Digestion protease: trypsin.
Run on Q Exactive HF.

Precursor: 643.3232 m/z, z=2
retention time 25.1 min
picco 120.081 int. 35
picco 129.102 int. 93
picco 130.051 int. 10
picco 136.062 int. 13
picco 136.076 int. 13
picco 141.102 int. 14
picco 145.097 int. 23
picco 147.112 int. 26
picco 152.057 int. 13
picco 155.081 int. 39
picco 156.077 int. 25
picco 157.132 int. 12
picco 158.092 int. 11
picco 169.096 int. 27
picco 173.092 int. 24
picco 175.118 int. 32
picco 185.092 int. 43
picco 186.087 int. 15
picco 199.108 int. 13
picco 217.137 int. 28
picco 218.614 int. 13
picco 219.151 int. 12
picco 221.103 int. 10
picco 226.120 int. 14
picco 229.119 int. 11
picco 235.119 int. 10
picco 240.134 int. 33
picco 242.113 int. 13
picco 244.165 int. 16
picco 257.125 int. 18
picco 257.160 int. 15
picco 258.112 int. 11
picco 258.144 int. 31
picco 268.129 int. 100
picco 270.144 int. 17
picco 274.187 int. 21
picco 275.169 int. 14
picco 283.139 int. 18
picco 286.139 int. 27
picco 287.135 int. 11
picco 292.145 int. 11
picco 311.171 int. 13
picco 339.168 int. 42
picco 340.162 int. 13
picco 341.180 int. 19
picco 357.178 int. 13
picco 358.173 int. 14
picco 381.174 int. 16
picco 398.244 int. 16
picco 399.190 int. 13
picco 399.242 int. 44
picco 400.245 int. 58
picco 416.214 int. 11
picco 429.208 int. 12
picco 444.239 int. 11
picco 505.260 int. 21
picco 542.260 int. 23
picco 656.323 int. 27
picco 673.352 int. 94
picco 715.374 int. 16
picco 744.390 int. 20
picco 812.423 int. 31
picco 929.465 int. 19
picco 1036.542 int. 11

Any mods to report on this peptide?
Yes, specifically acetylation on the N-terminus.

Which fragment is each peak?
129.10 y1-18
147.11 y1
185.09 b2
240.13 int. AAP
257.13 int. ANA
257.16 y2-18
258.14 a3
268.13 b3-18
270.14 int. PAT
275.17 y2
286.14 b3
287.14 int. TAN
311.17 int. AAPA
339.17 b4-18
341.18 int. APAT
357.18 b4
358.17 int. ATAN
399.19 int. PATE
505.26 y4
542.26 b6
656.32 y6-17
673.35 y6
744.39 y7
929.47 y9

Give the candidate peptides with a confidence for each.
(ac)-AATANAAPATEQK
Confidence: almost certain
Alternative assignments: none

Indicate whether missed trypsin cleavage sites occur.
None present.

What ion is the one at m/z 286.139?
What appears at m/z 286.139 is b3, namely the first 3 residues (AAT), charge 1+.

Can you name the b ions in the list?
b2, b3, b4 and b6.

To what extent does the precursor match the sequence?
The calculated value is m/z 643.3228, and the resulting error is +0.7 ppm.